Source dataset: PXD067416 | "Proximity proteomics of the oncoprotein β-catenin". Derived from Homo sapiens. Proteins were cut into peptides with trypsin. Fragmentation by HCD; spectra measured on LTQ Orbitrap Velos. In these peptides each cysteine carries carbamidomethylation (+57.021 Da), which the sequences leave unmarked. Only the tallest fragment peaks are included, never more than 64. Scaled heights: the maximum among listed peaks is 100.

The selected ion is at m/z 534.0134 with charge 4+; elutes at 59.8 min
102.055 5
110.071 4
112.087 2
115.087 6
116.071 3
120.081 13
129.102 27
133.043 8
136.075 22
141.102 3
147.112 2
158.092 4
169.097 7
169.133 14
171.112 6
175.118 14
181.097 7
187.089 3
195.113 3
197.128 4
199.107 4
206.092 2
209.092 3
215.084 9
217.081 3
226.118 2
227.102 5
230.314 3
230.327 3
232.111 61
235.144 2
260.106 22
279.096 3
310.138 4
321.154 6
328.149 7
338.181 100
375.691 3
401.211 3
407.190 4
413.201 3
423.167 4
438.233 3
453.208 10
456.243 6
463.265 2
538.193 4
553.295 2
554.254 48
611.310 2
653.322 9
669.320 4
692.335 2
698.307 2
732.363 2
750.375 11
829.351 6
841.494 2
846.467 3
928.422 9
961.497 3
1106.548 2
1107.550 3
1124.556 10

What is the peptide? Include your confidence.
- CVYDKYVKPTEPVTDYR (99%)

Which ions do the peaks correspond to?
immonium E at 102.055; immonium R-NH3 at 112.087; a1 at 133.043; immonium Y at 136.075; y1-NH3 at 158.092; int(PV-CO) at 169.133; int(PT-CO) at 171.112; y1 at 175.118; int(PT-H2O) at 181.097; int(PV) at 197.128; int(PT) at 199.107; int(EP-H2O) at 209.092; int(TD) at 217.081; int(EP) at 227.102; a2 at 232.111; b2 at 260.106; int(YD) at 279.096; int(PTE-H2O) at 310.138; y2-NH3 at 321.154; int(PTE) at 328.149; y2 at 338.181; y6 2+ at 375.691; int(YDK) at 407.190; int(PVTD) at 413.201; b3 at 423.167; y3 at 453.208; int(KPTE) at 456.243; b4 at 538.193; y4 at 554.254; y5 at 653.322; b11 2+ at 692.335; y6-H2O at 732.363; y6 at 750.375; b6 at 829.351; b7 at 928.422

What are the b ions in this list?
b2, b3, b4, b6, b7 and b11.

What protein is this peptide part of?
RNA exonuclease 4 (REXO4, Q9GZR2), residues 274 to 290.